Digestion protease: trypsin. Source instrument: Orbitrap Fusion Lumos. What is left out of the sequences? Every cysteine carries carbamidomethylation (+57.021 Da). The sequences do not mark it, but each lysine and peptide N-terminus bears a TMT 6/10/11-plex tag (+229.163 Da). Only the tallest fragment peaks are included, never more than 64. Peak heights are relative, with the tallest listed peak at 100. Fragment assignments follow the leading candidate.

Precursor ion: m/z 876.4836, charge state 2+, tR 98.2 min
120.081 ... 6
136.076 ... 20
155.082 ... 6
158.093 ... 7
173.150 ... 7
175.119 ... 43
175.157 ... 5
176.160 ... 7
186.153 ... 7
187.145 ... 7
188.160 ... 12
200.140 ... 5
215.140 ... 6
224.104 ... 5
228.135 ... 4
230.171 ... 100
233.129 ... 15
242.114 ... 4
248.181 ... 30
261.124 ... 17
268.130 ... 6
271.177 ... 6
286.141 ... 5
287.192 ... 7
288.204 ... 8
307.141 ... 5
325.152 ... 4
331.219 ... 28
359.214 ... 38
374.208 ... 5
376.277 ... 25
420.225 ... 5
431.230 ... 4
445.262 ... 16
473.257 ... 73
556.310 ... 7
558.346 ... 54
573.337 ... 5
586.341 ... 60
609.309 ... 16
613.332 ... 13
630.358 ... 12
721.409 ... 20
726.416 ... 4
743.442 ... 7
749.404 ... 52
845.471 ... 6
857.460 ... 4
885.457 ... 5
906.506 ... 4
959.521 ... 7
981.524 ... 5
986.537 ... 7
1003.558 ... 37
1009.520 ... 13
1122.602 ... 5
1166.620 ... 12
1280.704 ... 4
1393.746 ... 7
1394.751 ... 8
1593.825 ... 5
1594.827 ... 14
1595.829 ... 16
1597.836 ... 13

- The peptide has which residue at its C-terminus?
  Arginine [R].

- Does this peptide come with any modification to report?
  No, there is none to report.

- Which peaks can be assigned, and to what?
  y(1) +R at 175.119, y(2) +L at 288.204, y(5) +PST at 573.337, y(6) +G at 630.358, y(7) +L at 743.442, y(8) +Y at 906.506, y(9) +P at 1003.558, y(10) +Y at 1166.620, y(12) +NL at 1393.746, b(1) +E at 359.214, b(2) +N at 473.257, b(3) +L at 586.341, b(4) +Y at 749.404, b(6) +PY at 1009.520, b(7) +L at 1122.602, y(1)-NH3 at 158.093, y(2)-NH3 at 271.177, y(5)-NH3 at 556.310, y(6)-NH3 at 613.332, y(7)-NH3 at 726.416, y(9)-NH3 at 986.537, a(1) at 331.219, a(2) at 445.262, a(3) at 558.346, a(4) at 721.409, a(6) at 981.524, internal GP at 155.082, internal TL-CO at 187.145, internal NL-CO at 200.140, internal TL at 215.140, internal GPS-H2O at 224.104, internal NL at 228.135, internal YP-CO at 233.129, internal GPS at 242.114, internal YP at 261.124, internal PST-H2O at 268.130, internal PST at 286.141, internal LYP at 374.208, internal PYLG at 431.230, immonium Y at 136.076, cleaved tag at 230.171, y(12)+i at 1394.751

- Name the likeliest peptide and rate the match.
  #1 ENLYPYLGPSTLR, probability 0.99

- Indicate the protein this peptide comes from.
  Vacuolar protein sorting-associated protein 45 (Vps45, P97390), residues 484 to 496.

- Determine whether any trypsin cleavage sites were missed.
  None present.

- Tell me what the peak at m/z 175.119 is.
  The ion at m/z 175.119 is y(1), corresponding to the last residue (R), charge 1+.